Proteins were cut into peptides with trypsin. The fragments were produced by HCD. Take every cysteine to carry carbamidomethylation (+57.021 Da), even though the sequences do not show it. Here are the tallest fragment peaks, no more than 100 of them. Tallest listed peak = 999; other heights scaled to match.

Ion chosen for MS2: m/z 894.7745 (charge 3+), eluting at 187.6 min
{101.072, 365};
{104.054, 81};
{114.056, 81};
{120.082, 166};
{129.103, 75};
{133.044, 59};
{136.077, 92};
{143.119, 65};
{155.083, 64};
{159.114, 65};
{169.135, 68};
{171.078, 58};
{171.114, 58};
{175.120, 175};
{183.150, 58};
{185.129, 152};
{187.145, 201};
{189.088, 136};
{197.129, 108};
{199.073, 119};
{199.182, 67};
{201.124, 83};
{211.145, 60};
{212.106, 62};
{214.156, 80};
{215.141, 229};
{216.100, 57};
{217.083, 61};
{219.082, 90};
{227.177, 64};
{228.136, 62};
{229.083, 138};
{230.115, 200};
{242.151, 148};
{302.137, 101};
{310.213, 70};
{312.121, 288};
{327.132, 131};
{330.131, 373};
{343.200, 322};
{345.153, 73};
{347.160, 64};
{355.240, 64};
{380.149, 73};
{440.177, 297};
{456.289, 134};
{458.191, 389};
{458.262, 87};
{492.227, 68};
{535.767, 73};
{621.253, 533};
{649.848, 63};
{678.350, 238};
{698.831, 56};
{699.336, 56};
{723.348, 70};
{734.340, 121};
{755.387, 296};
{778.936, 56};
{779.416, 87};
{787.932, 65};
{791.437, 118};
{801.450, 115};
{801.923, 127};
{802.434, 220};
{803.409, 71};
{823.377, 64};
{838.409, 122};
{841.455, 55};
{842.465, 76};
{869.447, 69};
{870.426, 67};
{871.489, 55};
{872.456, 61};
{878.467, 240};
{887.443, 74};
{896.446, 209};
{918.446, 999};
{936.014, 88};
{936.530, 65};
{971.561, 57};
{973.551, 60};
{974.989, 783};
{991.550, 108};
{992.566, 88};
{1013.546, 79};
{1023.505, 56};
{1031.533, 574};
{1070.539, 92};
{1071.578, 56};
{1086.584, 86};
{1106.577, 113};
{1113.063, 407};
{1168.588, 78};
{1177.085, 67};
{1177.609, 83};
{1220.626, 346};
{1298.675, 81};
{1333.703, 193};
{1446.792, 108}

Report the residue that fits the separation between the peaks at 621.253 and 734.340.
They sit 113.087 apart, and that matches leucine or isoleucine (L/I) (residue mass 113.084).

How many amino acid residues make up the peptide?
Peptide length = 23 residues.

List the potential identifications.
[+42.0106]-ADTQYILPNDIGVSSLDCREAFR [high]

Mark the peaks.
101.072 [Q immonium]; 114.056 [b1]; 120.082 [F immonium]; 133.044 [C(cam) immonium]; 136.077 [Y immonium]; 143.119 [int IG-28]; 171.114 [int IG]; 175.120 [y1]; 183.150 [int LP-28]; 189.088 [int DT-28]; 199.073 [int DT-18]; 199.182 [int IL-28]; 201.124 [int SL]; 211.145 [int LP]; 212.106 [int PN]; 217.083 [int DT]; 227.177 [int IL]; 229.083 [b2]; 230.115 [int TQ]; 302.137 [a3]; 312.121 [b3-18]; 327.132 [int PND]; 330.131 [b3]; 440.177 [b4-18]; 458.191 [b4]; 621.253 [b5]; 698.831 [y12(2+)]; 699.336 [y12(2+) 13C]; 734.340 [b6]; 755.387 [y13(2+)]; 838.409 [y6]; 918.446 [y16(2+)]; 974.989 [y17(2+)]; 1031.533 [y18(2+)]; 1113.063 [y19(2+)]; 1168.588 [y20-17(2+)]; 1177.085 [y20(2+)]

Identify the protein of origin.
Dipeptidyl peptidase 3 (DPP3, Q9NY33), residues 2 to 24.

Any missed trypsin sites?
The enzyme failed to cut after R19, giving a count of 1.